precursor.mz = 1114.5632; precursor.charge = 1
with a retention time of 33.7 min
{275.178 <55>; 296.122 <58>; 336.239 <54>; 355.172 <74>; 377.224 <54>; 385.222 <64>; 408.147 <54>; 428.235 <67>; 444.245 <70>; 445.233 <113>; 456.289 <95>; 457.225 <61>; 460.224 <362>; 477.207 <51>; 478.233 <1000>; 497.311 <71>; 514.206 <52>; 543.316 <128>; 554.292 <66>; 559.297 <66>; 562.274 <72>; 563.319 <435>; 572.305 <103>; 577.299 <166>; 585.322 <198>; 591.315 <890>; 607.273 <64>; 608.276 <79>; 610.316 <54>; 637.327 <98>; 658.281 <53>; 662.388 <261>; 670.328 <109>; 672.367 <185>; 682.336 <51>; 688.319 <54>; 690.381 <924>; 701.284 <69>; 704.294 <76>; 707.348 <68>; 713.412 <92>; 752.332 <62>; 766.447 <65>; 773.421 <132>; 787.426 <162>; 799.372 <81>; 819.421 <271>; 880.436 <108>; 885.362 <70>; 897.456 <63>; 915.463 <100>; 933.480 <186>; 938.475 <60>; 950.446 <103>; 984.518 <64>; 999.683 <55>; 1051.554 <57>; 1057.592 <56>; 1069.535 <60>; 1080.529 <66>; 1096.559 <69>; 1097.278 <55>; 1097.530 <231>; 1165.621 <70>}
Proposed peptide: FSKDIVENY (99%)
PTMs: none
Chemical formula: C51H75N11O17
Error: +19.5 ppm
Matched intensity: 61%
Backbone bonds with an ion: 7 of 8
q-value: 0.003
From protein: Transcription intermediary factor 1-beta (TRIM28, Q13263)
Position in protein: 125-133
Protein's organism: Homo sapiens
Neutral mass: 1113.556 Da
Order not shown by the fragments: F1-S2
Annotated peaks: 296.122 y2; 444.245 internal SKDI; 457.225 internal DIVE; 460.224 b4-18; 478.233 b4; 563.319 a5; 591.315 b5; 637.327 y5; 662.388 a6; 672.367 b6-18; 690.381 b6; 752.332 y6; 819.421 b7; 880.436 y7; 915.463 b8-18; 933.480 b8; 950.446 y8-17; 1096.559 p-18; 1097.530 p-17

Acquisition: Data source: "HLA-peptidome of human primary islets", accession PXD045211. This one is from Homo sapiens. The spectra come from peptides that were not subjected to protease digestion. MS/MS acquired on timsTOF SCP.